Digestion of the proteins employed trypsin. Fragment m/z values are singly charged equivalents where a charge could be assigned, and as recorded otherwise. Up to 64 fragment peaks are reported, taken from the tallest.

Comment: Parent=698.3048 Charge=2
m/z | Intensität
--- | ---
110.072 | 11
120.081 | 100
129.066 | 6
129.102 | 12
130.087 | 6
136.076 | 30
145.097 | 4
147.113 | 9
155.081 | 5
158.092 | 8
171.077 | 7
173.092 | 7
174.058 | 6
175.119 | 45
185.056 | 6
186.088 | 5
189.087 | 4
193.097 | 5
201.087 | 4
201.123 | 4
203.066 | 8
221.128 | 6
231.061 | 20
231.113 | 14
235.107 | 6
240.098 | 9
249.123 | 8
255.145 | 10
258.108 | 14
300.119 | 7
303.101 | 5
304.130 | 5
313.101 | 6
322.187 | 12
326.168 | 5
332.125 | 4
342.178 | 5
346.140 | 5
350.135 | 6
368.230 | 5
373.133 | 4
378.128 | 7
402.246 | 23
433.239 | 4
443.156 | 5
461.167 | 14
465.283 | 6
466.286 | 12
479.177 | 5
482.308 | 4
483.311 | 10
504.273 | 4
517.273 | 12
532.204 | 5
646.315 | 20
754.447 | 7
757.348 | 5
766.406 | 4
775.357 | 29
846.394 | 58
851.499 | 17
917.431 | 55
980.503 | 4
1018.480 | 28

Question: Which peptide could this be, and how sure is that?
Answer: N(+0.98)DFTAAEEDQVR (almost certain)

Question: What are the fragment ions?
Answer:
immonium F: 120.081
internal TA-CO: 145.097
internal TA-H2O: 155.081
y1-NH3: 158.092
internal TA: 173.092
y1: 175.119
internal AE: 201.087
a2: 203.066
internal FT-CO: 221.128
b2: 231.061
internal FT-H2O: 231.113
internal FT: 249.123
a3: 350.135
internal EDQ: 373.133
b3: 378.128
y3: 402.246
b4-H2O: 461.167
b4: 479.177
y4: 517.273
b5-H2O: 532.204
y5: 646.315
y6-H2O: 757.348
y6: 775.357
y7: 846.394
y8: 917.431
y9: 1018.480

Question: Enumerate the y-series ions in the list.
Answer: y1, y3, y4, y5, y6, y7, y8 and y9.

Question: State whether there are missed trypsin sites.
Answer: It has none.